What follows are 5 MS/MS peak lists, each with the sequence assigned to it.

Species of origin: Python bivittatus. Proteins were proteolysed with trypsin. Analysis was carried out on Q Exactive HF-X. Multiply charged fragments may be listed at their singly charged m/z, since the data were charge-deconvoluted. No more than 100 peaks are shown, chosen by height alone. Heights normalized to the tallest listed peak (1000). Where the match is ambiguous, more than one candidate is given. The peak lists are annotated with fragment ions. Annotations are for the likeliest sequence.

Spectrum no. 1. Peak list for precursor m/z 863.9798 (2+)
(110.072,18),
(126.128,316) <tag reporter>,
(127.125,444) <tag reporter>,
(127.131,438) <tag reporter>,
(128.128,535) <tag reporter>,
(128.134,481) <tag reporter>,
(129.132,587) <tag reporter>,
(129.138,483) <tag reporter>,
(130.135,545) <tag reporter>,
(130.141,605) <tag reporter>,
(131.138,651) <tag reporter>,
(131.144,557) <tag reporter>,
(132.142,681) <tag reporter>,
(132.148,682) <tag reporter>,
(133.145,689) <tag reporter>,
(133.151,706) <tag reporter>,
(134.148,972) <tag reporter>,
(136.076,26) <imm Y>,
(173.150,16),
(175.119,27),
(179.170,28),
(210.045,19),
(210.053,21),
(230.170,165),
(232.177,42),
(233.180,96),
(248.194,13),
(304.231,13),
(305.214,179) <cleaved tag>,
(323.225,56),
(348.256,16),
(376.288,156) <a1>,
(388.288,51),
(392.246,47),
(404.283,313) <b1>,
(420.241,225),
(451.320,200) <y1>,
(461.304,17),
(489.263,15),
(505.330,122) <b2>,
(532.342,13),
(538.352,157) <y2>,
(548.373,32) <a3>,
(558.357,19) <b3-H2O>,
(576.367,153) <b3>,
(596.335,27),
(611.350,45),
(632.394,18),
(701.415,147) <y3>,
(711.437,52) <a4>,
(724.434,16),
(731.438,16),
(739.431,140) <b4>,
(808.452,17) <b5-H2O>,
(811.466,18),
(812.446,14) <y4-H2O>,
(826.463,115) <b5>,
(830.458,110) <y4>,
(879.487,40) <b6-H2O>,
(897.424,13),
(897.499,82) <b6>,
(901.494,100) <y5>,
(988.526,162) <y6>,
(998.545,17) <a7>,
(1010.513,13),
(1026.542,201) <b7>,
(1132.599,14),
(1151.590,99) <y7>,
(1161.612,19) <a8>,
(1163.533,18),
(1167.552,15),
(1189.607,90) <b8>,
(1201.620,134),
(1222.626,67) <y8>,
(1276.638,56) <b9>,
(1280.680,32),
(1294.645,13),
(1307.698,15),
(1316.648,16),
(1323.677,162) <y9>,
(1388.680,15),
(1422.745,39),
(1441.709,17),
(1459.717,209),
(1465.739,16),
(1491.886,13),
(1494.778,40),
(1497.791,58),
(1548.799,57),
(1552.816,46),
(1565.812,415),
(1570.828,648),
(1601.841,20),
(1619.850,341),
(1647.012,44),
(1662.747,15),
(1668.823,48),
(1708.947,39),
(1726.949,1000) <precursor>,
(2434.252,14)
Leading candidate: (+304.21)-VTAYSAEYSK(+304.21)
Posterior probability: 99%

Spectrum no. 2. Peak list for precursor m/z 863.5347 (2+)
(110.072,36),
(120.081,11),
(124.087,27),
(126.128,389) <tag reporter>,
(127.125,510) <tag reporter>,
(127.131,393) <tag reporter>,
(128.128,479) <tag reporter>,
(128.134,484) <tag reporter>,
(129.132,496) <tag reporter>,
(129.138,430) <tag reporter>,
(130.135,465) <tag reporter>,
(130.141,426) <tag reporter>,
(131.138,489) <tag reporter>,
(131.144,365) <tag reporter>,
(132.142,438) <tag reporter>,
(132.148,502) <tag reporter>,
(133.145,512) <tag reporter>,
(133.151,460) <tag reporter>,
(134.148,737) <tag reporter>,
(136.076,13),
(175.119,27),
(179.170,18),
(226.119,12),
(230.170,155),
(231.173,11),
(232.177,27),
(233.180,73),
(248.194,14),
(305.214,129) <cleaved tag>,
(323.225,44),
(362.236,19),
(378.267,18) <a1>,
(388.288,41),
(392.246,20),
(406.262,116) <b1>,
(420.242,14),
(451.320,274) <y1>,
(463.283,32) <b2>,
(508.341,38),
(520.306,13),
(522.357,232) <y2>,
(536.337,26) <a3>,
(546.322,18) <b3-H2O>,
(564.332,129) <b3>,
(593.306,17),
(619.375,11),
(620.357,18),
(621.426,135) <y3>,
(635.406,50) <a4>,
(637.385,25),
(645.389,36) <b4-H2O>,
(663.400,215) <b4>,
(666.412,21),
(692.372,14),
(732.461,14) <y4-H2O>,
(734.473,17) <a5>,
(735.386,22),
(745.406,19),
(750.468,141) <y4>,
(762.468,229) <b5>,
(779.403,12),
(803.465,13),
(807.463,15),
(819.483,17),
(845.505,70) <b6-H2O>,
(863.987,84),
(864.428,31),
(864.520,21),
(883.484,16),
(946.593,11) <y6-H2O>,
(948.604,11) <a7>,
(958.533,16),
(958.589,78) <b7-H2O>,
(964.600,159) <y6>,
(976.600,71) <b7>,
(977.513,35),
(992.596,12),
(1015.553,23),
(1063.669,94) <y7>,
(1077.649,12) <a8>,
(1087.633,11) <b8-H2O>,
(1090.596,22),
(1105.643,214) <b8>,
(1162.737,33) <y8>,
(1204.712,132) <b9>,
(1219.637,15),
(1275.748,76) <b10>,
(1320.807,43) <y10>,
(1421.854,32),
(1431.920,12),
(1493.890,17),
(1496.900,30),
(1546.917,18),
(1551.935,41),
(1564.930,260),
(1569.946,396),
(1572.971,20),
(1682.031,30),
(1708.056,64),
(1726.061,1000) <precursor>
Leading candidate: (+304.21)-TGTVVTLEVAK(+304.21)
Posterior probability: 99%

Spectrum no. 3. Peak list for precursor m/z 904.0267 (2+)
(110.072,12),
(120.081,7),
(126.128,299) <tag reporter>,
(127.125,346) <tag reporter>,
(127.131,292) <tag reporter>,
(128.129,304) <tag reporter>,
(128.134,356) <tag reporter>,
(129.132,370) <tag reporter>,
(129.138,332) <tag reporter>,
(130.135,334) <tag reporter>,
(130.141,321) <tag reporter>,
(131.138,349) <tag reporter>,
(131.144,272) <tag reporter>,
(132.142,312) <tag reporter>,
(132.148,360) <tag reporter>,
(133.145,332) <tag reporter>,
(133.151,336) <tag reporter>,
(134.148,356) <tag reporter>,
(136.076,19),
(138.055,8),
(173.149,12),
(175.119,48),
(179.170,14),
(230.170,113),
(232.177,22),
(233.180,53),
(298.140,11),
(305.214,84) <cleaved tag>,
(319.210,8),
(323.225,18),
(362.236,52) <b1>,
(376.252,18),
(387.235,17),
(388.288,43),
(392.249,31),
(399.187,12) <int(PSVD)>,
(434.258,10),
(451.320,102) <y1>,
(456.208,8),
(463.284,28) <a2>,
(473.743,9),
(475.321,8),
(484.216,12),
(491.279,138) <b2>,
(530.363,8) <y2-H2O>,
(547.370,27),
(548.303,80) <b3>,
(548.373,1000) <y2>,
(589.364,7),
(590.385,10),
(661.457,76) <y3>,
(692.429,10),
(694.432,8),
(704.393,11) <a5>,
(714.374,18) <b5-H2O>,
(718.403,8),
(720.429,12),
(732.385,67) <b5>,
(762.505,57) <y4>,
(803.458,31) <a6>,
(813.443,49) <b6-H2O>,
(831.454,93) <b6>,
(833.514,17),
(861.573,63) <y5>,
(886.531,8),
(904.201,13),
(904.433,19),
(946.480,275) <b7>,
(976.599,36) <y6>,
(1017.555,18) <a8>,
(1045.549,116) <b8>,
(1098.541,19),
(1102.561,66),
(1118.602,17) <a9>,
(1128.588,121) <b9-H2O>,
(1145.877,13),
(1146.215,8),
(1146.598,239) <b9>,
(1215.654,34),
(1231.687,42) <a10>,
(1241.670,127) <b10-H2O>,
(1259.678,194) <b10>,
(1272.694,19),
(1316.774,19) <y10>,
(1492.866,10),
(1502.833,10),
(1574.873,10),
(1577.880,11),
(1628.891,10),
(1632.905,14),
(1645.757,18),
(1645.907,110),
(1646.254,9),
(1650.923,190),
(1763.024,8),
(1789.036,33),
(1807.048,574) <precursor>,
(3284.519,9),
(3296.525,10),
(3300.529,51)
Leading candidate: (+304.21)-GEGPSVDVTIPK(+304.21)
Posterior probability: 99%

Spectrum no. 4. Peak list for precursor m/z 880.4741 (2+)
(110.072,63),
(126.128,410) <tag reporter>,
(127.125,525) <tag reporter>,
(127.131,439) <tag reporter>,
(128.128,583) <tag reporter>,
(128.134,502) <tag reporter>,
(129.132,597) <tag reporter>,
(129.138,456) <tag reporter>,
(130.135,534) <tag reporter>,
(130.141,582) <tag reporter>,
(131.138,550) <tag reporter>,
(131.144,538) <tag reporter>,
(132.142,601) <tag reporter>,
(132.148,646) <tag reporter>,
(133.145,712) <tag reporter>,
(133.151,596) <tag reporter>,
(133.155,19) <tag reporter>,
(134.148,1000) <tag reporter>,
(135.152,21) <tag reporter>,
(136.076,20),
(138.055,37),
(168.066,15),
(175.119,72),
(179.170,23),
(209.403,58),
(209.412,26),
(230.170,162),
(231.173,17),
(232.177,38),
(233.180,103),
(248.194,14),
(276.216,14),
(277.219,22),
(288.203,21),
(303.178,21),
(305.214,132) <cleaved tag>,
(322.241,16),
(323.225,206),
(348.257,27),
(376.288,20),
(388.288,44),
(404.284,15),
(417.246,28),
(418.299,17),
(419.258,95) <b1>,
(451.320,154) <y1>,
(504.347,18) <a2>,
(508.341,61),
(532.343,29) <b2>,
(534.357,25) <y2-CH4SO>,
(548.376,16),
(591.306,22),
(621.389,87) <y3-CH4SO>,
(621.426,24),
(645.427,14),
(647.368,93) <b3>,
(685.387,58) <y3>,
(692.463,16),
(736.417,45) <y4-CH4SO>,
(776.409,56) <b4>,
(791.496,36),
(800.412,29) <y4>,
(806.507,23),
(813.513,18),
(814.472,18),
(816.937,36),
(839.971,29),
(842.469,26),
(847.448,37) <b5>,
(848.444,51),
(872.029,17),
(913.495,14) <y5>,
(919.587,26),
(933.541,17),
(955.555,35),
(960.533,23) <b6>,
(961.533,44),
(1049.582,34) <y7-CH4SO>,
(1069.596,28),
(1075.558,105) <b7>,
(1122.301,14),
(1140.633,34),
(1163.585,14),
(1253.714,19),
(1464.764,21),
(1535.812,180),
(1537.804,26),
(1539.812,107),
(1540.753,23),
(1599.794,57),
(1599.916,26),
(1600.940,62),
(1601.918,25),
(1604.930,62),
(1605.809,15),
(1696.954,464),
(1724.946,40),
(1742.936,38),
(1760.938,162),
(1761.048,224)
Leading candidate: (+304.21)-NLDEAIDSM(+15.99)K(+304.21)
Posterior probability: 99%

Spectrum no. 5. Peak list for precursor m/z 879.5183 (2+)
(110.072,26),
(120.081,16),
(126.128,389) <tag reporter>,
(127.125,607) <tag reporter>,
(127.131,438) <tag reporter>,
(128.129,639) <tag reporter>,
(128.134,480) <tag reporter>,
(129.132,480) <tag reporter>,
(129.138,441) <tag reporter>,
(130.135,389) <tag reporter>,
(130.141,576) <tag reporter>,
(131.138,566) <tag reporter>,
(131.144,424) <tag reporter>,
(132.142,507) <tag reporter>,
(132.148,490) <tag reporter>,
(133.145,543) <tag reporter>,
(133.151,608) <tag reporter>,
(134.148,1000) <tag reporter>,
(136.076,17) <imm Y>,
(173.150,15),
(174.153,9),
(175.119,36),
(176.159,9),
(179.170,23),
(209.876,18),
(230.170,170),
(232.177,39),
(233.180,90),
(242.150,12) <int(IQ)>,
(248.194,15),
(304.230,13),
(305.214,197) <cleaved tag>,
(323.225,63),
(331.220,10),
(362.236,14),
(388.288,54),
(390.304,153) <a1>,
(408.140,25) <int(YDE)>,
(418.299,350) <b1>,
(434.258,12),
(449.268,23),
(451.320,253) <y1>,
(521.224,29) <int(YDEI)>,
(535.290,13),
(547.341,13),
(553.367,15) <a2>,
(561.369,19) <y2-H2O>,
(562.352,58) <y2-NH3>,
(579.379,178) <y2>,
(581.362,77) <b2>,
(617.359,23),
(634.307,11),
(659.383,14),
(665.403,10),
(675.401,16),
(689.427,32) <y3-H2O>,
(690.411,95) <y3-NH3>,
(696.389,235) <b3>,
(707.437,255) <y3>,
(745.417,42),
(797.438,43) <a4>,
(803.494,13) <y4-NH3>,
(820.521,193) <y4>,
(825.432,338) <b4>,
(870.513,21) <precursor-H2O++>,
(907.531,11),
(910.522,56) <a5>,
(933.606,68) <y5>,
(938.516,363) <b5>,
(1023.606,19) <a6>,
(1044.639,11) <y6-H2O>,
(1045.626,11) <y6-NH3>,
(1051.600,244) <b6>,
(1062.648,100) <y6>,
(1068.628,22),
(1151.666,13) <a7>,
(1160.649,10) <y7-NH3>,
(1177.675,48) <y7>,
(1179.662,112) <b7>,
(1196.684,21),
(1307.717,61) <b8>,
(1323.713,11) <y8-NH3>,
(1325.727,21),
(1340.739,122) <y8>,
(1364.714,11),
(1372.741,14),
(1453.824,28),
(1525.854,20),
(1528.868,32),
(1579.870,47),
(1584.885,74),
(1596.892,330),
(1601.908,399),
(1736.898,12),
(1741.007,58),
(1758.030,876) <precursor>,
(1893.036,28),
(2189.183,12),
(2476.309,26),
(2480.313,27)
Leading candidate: (+304.21)-IYDEIIQQK(+304.21)
Posterior probability: 99%